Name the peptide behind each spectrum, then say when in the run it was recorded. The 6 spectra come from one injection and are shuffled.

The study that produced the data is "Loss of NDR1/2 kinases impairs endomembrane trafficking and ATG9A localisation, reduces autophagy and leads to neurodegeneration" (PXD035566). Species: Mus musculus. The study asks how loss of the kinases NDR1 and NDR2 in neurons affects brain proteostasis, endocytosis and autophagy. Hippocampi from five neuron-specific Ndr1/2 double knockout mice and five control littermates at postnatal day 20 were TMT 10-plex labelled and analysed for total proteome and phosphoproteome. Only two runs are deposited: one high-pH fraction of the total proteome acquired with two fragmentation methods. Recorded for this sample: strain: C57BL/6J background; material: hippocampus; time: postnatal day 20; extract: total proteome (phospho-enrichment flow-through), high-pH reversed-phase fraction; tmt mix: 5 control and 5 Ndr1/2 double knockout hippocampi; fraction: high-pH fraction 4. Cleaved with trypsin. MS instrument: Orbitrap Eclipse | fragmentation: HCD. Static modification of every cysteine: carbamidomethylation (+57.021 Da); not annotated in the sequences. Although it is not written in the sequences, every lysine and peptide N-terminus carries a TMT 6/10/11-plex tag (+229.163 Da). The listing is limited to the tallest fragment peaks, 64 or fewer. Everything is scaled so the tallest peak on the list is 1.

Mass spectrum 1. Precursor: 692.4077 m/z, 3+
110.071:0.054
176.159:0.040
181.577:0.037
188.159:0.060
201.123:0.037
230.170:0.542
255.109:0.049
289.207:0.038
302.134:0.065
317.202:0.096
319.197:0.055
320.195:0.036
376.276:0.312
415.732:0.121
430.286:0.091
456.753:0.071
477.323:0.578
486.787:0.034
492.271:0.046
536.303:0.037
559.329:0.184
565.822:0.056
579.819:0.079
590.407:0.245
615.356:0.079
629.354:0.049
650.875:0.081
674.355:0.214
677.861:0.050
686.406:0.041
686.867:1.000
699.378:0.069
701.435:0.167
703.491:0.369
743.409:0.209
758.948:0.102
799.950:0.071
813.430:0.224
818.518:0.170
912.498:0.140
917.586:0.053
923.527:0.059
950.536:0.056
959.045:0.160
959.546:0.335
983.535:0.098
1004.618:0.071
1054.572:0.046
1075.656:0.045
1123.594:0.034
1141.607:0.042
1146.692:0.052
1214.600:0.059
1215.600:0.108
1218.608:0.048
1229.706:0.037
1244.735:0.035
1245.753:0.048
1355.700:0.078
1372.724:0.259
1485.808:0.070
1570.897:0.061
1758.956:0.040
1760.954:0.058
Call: SLEDRVAASVDLITK
Probability: 99%
Other candidates: none close
Assigned peaks:
110.071:0.054 [?]
176.159:0.040 [?]
181.577:0.037 [?]
188.159:0.060 [?]
201.123:0.037 [?]
230.170:0.542 [whole tag]
255.109:0.049 [?]
289.207:0.038 [a1]
302.134:0.065 [internal SVD]
317.202:0.096 [b1]
319.197:0.055 [?]
320.195:0.036 [?]
376.276:0.312 [y1]
415.732:0.121 [b5^2]
430.286:0.091 [b2]
456.753:0.071 [b6-17^2]
477.323:0.578 [y2]
486.787:0.034 [?]
492.271:0.046 [b7-17^2]
536.303:0.037 [b8^2]
559.329:0.184 [b3]
565.822:0.056 [?]
579.819:0.079 [b9^2]
590.407:0.245 [y3]
615.356:0.079 [?]
629.354:0.049 [b10^2]
650.875:0.081 [?]
674.355:0.214 [b4]
677.861:0.050 [b11-18^2]
686.406:0.041 [p-18^3]
686.867:1.000 [b11^2]
699.378:0.069 [?]
701.435:0.167 [y11^2]
703.491:0.369 [y4]
743.409:0.209 [b12^2]
758.948:0.102 [y12^2]
799.950:0.071 [b13^2]
813.430:0.224 [b5-17]
818.518:0.170 [y5]
912.498:0.140 [b6-17]
917.586:0.053 [y6]
923.527:0.059 [?]
950.536:0.056 [?]
959.045:0.160 [?]
959.546:0.335 [?]
983.535:0.098 [b7-17]
1004.618:0.071 [y7]
1054.572:0.046 [b8-17]
1075.656:0.045 [y8]
1123.594:0.034 [?]
1141.607:0.042 [b9-17]
1146.692:0.052 [y9]
1214.600:0.059 [?]
1215.600:0.108 [?]
1218.608:0.048 [?]
1229.706:0.037 [?]
1244.735:0.035 [?]
1245.753:0.048 [y10]
1355.700:0.078 [b11-17]
1372.724:0.259 [b11]
1485.808:0.070 [b12]
1570.897:0.061 [?]
1758.956:0.040 [?]
1760.954:0.058 [?]
RT (min): 117.3

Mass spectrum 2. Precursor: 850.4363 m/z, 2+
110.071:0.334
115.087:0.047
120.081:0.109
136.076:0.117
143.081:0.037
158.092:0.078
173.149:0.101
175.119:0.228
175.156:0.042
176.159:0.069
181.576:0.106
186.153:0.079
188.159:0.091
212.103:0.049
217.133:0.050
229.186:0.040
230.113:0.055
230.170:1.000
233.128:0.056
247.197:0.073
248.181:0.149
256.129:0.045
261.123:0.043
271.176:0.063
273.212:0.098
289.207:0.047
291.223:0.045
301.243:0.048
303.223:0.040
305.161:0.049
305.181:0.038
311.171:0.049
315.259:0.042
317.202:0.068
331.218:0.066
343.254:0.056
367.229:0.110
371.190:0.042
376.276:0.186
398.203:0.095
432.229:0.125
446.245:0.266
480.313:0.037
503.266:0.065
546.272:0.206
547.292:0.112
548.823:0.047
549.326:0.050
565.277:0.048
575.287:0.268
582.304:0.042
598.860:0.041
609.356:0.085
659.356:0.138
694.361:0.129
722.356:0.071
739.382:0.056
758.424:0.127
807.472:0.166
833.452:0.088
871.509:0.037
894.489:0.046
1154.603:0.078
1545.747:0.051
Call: SNDLVLSCPYFR
Probability: 98%
Other candidates: none close
Assigned peaks:
110.071:0.334 [?]
115.087:0.047 [?]
120.081:0.109 [imm. F]
136.076:0.117 [imm. Y]
143.081:0.037 [?]
158.092:0.078 [y1-17]
173.149:0.101 [?]
175.119:0.228 [y1]
175.156:0.042 [?]
176.159:0.069 [?]
181.576:0.106 [?]
186.153:0.079 [?]
188.159:0.091 [?]
212.103:0.049 [?]
217.133:0.050 [?]
229.186:0.040 [?]
230.113:0.055 [?]
230.170:1.000 [whole tag]
233.128:0.056 [?]
247.197:0.073 [?]
248.181:0.149 [?]
256.129:0.045 [?]
261.123:0.043 [?]
271.176:0.063 [?]
273.212:0.098 [?]
289.207:0.047 [a1]
291.223:0.045 [?]
301.243:0.048 [?]
303.223:0.040 [?]
305.161:0.049 [y2-17]
305.181:0.038 [?]
311.171:0.049 [?]
315.259:0.042 [?]
317.202:0.068 [b1]
331.218:0.066 [?]
343.254:0.056 [?]
367.229:0.110 [?]
371.190:0.042 [?]
376.276:0.186 [?]
398.203:0.095 [?]
432.229:0.125 [?]
446.245:0.266 [?]
480.313:0.037 [?]
503.266:0.065 [?]
546.272:0.206 [b3]
547.292:0.112 [?]
548.823:0.047 [?]
549.326:0.050 [?]
565.277:0.048 [y4-17]
575.287:0.268 [?]
582.304:0.042 [y4]
598.860:0.041 [?]
609.356:0.085 [?]
659.356:0.138 [b4]
694.361:0.129 [?]
722.356:0.071 [?]
739.382:0.056 [?]
758.424:0.127 [b5]
807.472:0.166 [?]
833.452:0.088 [?]
871.509:0.037 [b6]
894.489:0.046 [?]
1154.603:0.078 [y9]
1545.747:0.051 [?]
RT (min): 101.8

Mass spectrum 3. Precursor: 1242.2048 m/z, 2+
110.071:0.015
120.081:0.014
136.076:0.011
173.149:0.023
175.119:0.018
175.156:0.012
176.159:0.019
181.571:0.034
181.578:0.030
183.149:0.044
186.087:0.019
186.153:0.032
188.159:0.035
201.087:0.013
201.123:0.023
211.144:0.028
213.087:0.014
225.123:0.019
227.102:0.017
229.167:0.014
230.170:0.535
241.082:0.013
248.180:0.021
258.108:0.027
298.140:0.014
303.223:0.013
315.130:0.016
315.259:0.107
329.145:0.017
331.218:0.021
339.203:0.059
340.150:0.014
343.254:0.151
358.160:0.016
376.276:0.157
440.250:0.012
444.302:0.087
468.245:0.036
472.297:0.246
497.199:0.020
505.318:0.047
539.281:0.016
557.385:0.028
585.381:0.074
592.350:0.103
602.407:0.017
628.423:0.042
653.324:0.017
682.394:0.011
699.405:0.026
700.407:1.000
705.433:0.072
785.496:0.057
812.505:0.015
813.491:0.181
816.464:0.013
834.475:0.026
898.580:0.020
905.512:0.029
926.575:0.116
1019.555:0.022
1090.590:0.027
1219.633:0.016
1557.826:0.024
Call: LELDILPLQEANAELSEK
Probability: 99%
Other candidates: none close
Assigned peaks:
110.071:0.015 [?]
120.081:0.014 [?]
136.076:0.011 [?]
173.149:0.023 [?]
175.119:0.018 [?]
175.156:0.012 [?]
176.159:0.019 [?]
181.571:0.034 [?]
181.578:0.030 [?]
183.149:0.044 [internal LP-28]
186.087:0.019 [internal AN]
186.153:0.032 [?]
188.159:0.035 [?]
201.087:0.013 [internal EA]
201.123:0.023 [internal LS]
211.144:0.028 [internal LP]
213.087:0.014 [?]
225.123:0.019 [?]
227.102:0.017 [?]
229.167:0.014 [?]
230.170:0.535 [whole tag]
241.082:0.013 [?]
248.180:0.021 [?]
258.108:0.027 [internal QE]
298.140:0.014 [?]
303.223:0.013 [?]
315.130:0.016 [internal EAN]
315.259:0.107 [a1]
329.145:0.017 [internal QEA]
331.218:0.021 [?]
339.203:0.059 [internal PLQ]
340.150:0.014 [internal ELD-18]
343.254:0.151 [b1]
358.160:0.016 [internal ELD]
376.276:0.157 [y1]
440.250:0.012 [?]
444.302:0.087 [a2]
468.245:0.036 [internal PLQE]
472.297:0.246 [b2]
497.199:0.020 [?]
505.318:0.047 [y2]
539.281:0.016 [internal PLQEA]
557.385:0.028 [a3]
585.381:0.074 [b3]
592.350:0.103 [y3]
602.407:0.017 [?]
628.423:0.042 [?]
653.324:0.017 [internal PLQEAN]
682.394:0.011 [b4-18]
699.405:0.026 [?]
700.407:1.000 [b4]
705.433:0.072 [y4]
785.496:0.057 [a5]
812.505:0.015 [?]
813.491:0.181 [b5]
816.464:0.013 [y5-18]
834.475:0.026 [y5]
898.580:0.020 [a6]
905.512:0.029 [y6]
926.575:0.116 [b6]
1019.555:0.022 [y7]
1090.590:0.027 [y8]
1219.633:0.016 [y9]
1557.826:0.024 [y12]
RT (min): 157.3

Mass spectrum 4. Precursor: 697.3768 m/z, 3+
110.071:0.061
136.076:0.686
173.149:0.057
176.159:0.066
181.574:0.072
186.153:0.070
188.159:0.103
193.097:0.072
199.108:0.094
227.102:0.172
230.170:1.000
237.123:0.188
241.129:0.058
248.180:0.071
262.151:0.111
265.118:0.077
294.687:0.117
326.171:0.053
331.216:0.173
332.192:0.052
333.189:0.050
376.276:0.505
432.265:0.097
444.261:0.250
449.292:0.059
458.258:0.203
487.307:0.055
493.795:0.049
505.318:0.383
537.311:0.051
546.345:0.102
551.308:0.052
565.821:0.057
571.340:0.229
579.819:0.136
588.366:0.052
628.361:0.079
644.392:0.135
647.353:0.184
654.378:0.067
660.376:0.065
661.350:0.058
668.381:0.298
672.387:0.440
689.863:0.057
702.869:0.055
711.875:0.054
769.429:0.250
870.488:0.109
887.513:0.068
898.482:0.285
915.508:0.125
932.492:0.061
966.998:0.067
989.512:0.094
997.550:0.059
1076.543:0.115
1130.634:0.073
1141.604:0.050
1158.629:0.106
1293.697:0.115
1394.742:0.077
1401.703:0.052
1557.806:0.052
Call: TTRTPEVSGYTYEK
Probability: 99%
Other candidates: none close
Assigned peaks:
110.071:0.061 [?]
136.076:0.686 [imm. Y]
173.149:0.057 [?]
176.159:0.066 [?]
181.574:0.072 [?]
186.153:0.070 [?]
188.159:0.103 [?]
193.097:0.072 [?]
199.108:0.094 [internal TP]
227.102:0.172 [internal PE]
230.170:1.000 [whole tag]
237.123:0.188 [internal YT-28]
241.129:0.058 [?]
248.180:0.071 [?]
262.151:0.111 [?]
265.118:0.077 [internal YT]
294.687:0.117 [b3^2]
326.171:0.053 [internal PEV]
331.216:0.173 [b1]
332.192:0.052 [?]
333.189:0.050 [?]
376.276:0.505 [y1]
432.265:0.097 [b2]
444.261:0.250 [?]
449.292:0.059 [?]
458.258:0.203 [b6^2]
487.307:0.055 [y2-18]
493.795:0.049 [?]
505.318:0.383 [y2]
537.311:0.051 [?]
546.345:0.102 [?]
551.308:0.052 [b8^2]
565.821:0.057 [?]
571.340:0.229 [b3-17]
579.819:0.136 [b9^2]
588.366:0.052 [b3]
628.361:0.079 [?]
644.392:0.135 [?]
647.353:0.184 [?]
654.378:0.067 [?]
660.376:0.065 [?]
661.350:0.058 [b10^2]
668.381:0.298 [y3]
672.387:0.440 [b4-17]
689.863:0.057 [?]
702.869:0.055 [b11-18^2]
711.875:0.054 [b11^2]
769.429:0.250 [y4]
870.488:0.109 [?]
887.513:0.068 [a6]
898.482:0.285 [b6-17]
915.508:0.125 [b6]
932.492:0.061 [y5]
966.998:0.067 [?]
989.512:0.094 [y6]
997.550:0.059 [b7-17]
1076.543:0.115 [y7]
1130.634:0.073 [a9]
1141.604:0.050 [b9-17]
1158.629:0.106 [b9]
1293.697:0.115 [?]
1394.742:0.077 [?]
1401.703:0.052 [y10]
1557.806:0.052 [?]
RT (min): 52.7

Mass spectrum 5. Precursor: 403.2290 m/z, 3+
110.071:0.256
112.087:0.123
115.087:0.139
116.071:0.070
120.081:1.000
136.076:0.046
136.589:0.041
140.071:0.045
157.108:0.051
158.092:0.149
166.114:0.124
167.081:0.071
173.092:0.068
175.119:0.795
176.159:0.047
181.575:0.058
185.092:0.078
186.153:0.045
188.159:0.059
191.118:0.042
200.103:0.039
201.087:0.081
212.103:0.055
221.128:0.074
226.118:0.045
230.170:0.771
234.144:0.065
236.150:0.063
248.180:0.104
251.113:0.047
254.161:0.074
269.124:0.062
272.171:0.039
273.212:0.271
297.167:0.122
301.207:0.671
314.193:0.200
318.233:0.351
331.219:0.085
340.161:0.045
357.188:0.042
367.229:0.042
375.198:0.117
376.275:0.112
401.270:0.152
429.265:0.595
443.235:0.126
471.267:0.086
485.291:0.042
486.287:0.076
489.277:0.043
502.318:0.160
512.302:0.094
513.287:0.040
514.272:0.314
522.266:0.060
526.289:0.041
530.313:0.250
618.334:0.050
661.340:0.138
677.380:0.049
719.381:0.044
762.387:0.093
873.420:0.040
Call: AQTFAERR
Probability: 99%
Other candidates: none close
Assigned peaks:
110.071:0.256 [?]
112.087:0.123 [imm. R-17]
115.087:0.139 [?]
116.071:0.070 [?]
120.081:1.000 [imm. F]
136.076:0.046 [?]
136.589:0.041 [?]
140.071:0.045 [?]
157.108:0.051 [y1-18]
158.092:0.149 [y1-17]
166.114:0.124 [y2^2]
167.081:0.071 [?]
173.092:0.068 [internal AE-28]
175.119:0.795 [y1]
176.159:0.047 [?]
181.575:0.058 [?]
185.092:0.078 [?]
186.153:0.045 [?]
188.159:0.059 [?]
191.118:0.042 [?]
200.103:0.039 [?]
201.087:0.081 [internal AE]
212.103:0.055 [?]
221.128:0.074 [?]
226.118:0.045 [?]
230.170:0.771 [whole tag]
234.144:0.065 [?]
236.150:0.063 [?]
248.180:0.104 [?]
251.113:0.047 [?]
254.161:0.074 [?]
269.124:0.062 [?]
272.171:0.039 [?]
273.212:0.271 [a1]
297.167:0.122 [?]
301.207:0.671 [b1]
314.193:0.200 [y2-17]
318.233:0.351 [?]
331.219:0.085 [y2]
340.161:0.045 [?]
357.188:0.042 [internal AER]
367.229:0.042 [?]
375.198:0.117 [?]
376.275:0.112 [?]
401.270:0.152 [a2]
429.265:0.595 [b2]
443.235:0.126 [y3-17]
471.267:0.086 [?]
485.291:0.042 [?]
486.287:0.076 [?]
489.277:0.043 [?]
502.318:0.160 [a3]
512.302:0.094 [b3-18]
513.287:0.040 [b3-17]
514.272:0.314 [y4-17]
522.266:0.060 [?]
526.289:0.041 [?]
530.313:0.250 [b3]
618.334:0.050 [?]
661.340:0.138 [y5-17]
677.380:0.049 [b4]
719.381:0.044 [?]
762.387:0.093 [y6-17]
873.420:0.040 [?]
RT (min): 27.7

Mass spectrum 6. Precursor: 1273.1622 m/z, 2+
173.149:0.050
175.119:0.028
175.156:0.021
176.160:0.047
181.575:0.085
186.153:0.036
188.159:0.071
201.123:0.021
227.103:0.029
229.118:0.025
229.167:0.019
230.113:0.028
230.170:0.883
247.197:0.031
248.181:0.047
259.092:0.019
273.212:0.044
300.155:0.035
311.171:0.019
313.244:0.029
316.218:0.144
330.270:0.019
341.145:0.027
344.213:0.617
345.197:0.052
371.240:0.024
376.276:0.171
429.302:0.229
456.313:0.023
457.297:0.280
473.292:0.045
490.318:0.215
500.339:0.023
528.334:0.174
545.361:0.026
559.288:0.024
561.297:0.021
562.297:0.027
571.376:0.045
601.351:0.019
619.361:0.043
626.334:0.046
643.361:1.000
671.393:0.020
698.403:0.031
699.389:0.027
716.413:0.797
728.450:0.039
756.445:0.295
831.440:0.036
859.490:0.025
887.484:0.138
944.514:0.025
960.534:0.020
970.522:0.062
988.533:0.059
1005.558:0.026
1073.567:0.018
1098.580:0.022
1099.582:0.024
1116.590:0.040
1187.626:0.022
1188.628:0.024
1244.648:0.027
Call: NIADLMTQAGVEELDPENK
Probability: 99%
Other candidates: none close
Assigned peaks:
173.149:0.050 [?]
175.119:0.028 [?]
175.156:0.021 [?]
176.160:0.047 [?]
181.575:0.085 [?]
186.153:0.036 [?]
188.159:0.071 [?]
201.123:0.021 [internal DL-28]
227.103:0.029 [internal PE]
229.118:0.025 [internal DL]
229.167:0.019 [?]
230.113:0.028 [internal TQ]
230.170:0.883 [whole tag]
247.197:0.031 [?]
248.181:0.047 [?]
259.092:0.019 [internal EE]
273.212:0.044 [?]
300.155:0.035 [internal IAD]
311.171:0.019 [?]
313.244:0.029 [?]
316.218:0.144 [a1]
330.270:0.019 [?]
341.145:0.027 [internal PEN]
344.213:0.617 [b1]
345.197:0.052 [?]
371.240:0.024 [?]
376.276:0.171 [y1]
429.302:0.229 [a2]
456.313:0.023 [?]
457.297:0.280 [b2]
473.292:0.045 [y2-17]
490.318:0.215 [y2]
500.339:0.023 [a3]
528.334:0.174 [b3]
545.361:0.026 [?]
559.288:0.024 [?]
561.297:0.021 [?]
562.297:0.027 [?]
571.376:0.045 [?]
601.351:0.019 [y3-18]
619.361:0.043 [y3]
626.334:0.046 [b4-17]
643.361:1.000 [b4]
671.393:0.020 [?]
698.403:0.031 [y4-18]
699.389:0.027 [y4-17]
716.413:0.797 [y4]
728.450:0.039 [a5]
756.445:0.295 [b5]
831.440:0.036 [y5]
859.490:0.025 [a6]
887.484:0.138 [b6]
944.514:0.025 [?]
960.534:0.020 [a7]
970.522:0.062 [b7-18]
988.533:0.059 [b7]
1005.558:0.026 [?]
1073.567:0.018 [y7]
1098.580:0.022 [b8-18]
1099.582:0.024 [b8-18 isotope]
1116.590:0.040 [b8]
1187.626:0.022 [b9]
1188.628:0.024 [b9 isotope]
1244.648:0.027 [b10]
RT (min): 143.7